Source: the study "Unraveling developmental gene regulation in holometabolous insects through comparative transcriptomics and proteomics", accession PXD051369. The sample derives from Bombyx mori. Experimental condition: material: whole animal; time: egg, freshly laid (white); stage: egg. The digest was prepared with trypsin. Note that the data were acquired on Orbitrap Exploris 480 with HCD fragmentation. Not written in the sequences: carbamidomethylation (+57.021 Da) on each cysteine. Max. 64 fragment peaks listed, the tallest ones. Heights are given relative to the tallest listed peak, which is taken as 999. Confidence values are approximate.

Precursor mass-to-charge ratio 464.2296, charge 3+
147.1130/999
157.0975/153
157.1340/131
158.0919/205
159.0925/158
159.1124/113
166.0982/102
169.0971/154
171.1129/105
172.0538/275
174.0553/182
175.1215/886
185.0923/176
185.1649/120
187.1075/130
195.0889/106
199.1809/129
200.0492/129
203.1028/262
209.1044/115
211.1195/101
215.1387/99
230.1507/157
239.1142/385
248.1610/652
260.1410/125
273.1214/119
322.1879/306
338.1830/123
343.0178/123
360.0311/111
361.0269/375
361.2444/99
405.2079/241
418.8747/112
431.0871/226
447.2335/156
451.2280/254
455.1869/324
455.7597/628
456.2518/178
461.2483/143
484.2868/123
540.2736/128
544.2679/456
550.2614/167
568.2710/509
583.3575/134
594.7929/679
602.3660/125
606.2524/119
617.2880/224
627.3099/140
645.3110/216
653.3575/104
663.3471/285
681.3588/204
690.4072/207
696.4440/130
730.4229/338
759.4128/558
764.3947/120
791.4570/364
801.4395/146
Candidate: TTTWQRPDTER - firm, 99%
Molecular formula: C58H91N19O21; Share of listed intensity explained: 25%; Backbone bonds with an ion: 7 of 10; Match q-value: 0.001; From protein: E3 ubiquitin-protein ligase (A0A8R2LUB2); Organism: Bombyx mori; Neutral mass: 1389.667 Da; Residues the ladder does not order: T3-W4, Q5-R6, P7-D8
Matched peaks: 158.0919 = y1-NH3; 159.0925 = imm(W); 175.1215 = y1; 185.0923 = b2-H2O; 203.1028 = b2; 405.2079 = y3; 451.2280 = y7(2+); 544.2679 = b9(2+); 594.7929 = y9(2+); 617.2880 = y5; 645.3110 = y10(2+)
Probable co-eluting peptide: HTTDLLTK/2 at m/z 464.76, with 147.1130 = y1; 239.1142 = b2; 248.1610 = y2; 361.2444 = y3; 455.1869 = b4; 568.2710 = b5; 681.3588 = b6; 690.4072 = y6